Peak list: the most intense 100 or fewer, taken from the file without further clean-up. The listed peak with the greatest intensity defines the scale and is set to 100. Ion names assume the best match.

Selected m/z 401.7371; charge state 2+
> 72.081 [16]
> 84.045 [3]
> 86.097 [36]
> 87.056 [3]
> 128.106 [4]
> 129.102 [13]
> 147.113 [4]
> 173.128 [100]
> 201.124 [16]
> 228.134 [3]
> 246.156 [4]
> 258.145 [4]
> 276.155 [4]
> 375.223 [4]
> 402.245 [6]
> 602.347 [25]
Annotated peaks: 173.13 [a2] | 86.10 [imm(L/I)] | 602.35 [y6] | 72.08 [imm(V)] | 201.12 [b2] | 129.10 [y1-H2O] | 147.11 [y1] | 276.16 [y2] | 375.22 [y3] | 258.15 [y2-H2O] | 228.13 [internal-AGV] | 84.05 [imm(E-H2O)]
Possible sequences:
1. SIAGVVEK: near certain, 99%
Elemental formula: C35H63N9O12 | Calculated mass: 801.4596 Da | Precursor mass error: +0.0 ppm | Matched intensity: 93% | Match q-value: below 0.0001 | Neutral mass: 801.460 Da

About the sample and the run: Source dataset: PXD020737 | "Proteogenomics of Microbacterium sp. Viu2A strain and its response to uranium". The sample originates from Microbacterium sp. Conditions of this sample: strain: Viu2A. Peptides were generated by digestion with trypsin. MS/MS acquired on Q Exactive HF.